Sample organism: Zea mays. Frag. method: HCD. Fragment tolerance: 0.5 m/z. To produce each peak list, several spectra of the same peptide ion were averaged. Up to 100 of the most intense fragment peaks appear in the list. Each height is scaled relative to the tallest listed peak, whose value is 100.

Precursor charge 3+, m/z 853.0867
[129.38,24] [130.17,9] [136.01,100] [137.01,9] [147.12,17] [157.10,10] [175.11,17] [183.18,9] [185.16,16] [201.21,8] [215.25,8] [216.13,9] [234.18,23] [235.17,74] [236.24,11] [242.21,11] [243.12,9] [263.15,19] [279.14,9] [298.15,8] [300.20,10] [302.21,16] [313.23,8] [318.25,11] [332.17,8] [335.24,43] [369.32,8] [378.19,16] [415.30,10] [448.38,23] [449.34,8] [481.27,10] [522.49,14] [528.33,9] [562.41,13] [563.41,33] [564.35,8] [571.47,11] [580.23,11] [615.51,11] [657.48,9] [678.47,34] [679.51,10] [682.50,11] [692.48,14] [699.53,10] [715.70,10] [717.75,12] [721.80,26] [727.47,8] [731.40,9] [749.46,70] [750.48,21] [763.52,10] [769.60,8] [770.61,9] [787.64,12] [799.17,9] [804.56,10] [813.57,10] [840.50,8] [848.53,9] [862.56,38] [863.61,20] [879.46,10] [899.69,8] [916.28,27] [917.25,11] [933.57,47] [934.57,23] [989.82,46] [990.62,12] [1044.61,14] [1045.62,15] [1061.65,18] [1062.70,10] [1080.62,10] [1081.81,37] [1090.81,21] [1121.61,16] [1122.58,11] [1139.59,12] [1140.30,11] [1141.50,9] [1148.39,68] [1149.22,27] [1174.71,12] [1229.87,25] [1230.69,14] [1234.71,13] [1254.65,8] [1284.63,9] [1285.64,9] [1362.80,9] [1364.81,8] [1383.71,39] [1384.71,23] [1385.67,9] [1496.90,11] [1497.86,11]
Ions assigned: 136.01 = Imm-Y, 147.12 = y1, 234.18 = y2, 235.17 = a2, 263.15 = b2, 318.25 = y3-NH3, 335.24 = y3, 378.19 = b3, 448.38 = y4, 449.34 = y4+i, 563.41 = y5, 564.35 = y5+i, 571.47 = b8²⁺, 580.23 = b4, 678.47 = y6, 679.51 = y6+i, 692.48 = b10²⁺, 727.47 = b5 or y18³⁺, 731.40 = y7-H2O, 749.46 = y7, 750.48 = y7+i, 848.53 = b13²⁺, 862.56 = y8, 863.61 = y8+i, 916.28 = y16²⁺, 933.57 = y9, 934.57 = y9+i, 989.82 = y17²⁺, 1044.61 = y10-NH3, 1061.65 = y10, 1062.70 = y10+i, 1081.81 = y18-H2O²⁺, 1090.81 = y18²⁺, 1148.39 = y19²⁺, 1174.71 = y11, 1229.87 = y20²⁺, 1254.65 = b9, 1383.71 = b10, 1384.71 = b10+i
What it could be:
- VYDW[+15.9949]FEERLEIQAIADDITSK	0.99
PTMs: oxidation on W4; Calculated monoisotopic mass: 2556.2384 Da; From protein: Cytochrome b6 (petB, P05642); Residues whose order the peaks leave open: E6-R8